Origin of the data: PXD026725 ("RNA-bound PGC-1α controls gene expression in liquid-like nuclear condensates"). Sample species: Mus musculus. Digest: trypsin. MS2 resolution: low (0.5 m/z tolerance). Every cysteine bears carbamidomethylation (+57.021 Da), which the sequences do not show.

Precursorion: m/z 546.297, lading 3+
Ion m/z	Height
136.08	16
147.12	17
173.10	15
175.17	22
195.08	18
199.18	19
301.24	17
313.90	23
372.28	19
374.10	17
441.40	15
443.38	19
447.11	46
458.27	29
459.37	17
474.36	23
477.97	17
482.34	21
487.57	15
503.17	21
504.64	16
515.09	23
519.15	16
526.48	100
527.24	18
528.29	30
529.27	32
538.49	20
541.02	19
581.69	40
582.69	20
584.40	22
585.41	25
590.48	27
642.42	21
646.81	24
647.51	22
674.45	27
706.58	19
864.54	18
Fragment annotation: 173.10: b3^2+; 175.17: y1; 313.90: y5^2+; 458.27: b4; 477.97: y9^2+; 526.48: y10^2+; 529.27: y4; 590.48: y11^2+; 646.81: y12^2+; 674.45: b13-H2O^2+
Top candidate: SEKLQPAGAEPTRPR (prob. 99%)
Modifications: none
Theoretical neutral mass: 1635.8693 Da
Intensity explained: 33%
Bond coverage: 7 of 14
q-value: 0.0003
Residues whose order the peaks leave open: S1-K3, A7-E10, T12-P14